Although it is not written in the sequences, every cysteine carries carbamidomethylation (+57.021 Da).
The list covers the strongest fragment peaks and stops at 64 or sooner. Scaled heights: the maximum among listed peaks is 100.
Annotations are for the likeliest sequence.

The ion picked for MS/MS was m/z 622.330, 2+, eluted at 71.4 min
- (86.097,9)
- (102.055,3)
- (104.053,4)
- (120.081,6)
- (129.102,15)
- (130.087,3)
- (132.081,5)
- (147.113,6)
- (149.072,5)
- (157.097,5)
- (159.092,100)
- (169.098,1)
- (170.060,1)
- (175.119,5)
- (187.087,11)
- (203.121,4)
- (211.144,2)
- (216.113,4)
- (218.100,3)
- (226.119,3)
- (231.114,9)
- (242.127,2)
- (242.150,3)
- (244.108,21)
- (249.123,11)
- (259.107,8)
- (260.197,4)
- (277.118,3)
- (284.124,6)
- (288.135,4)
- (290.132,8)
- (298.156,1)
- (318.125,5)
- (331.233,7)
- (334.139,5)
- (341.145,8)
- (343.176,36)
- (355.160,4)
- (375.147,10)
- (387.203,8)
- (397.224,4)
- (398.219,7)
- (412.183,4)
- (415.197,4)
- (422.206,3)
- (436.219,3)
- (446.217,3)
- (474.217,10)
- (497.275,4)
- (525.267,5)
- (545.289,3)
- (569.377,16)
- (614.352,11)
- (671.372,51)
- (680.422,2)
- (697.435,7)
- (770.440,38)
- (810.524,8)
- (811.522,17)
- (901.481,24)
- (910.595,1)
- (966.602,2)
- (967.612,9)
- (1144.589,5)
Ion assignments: 86.097 [imm L/I], 104.053 [imm M], 129.102 [a2], 130.087 [y1-NH3], 147.113 [y1], 157.097 [b2], 159.092 [imm W], 169.098 [internal-PA], 203.121 [internal-MV-CO], 216.113 [internal-GW-CO], 226.119 [internal-GPA], 231.114 [internal-MV], 244.108 [internal-GW], 260.197 [y2], 284.124 [internal-PAD], 288.135 [internal-MVG], 290.132 [internal-WM-CO], 318.125 [internal-WM], 331.233 [y3], 341.145 [internal-GPAD], 343.176 [b3], 355.160 [internal-PADA], 375.147 [internal-GWM], 474.217 [b4], 614.352 [y6], 671.372 [y7], 770.440 [y8], 901.481 [y9], 1144.589 [y11]
Top hit: VGWMVGPADAIK
ID confidence: 0.99
Mods: none
Chemical formula: C57H90N14O15S
Share of listed intensity explained: 69%
Bond coverage: 9 of 11
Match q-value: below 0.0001
Observed mass: 1242.645 Da

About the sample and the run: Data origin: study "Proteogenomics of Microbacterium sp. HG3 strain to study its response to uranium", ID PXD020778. The sample is from Microbacterium sp. Sample conditions: strain: HG3. Digested with trypsin. Mass spectrometer used: Q Exactive HF.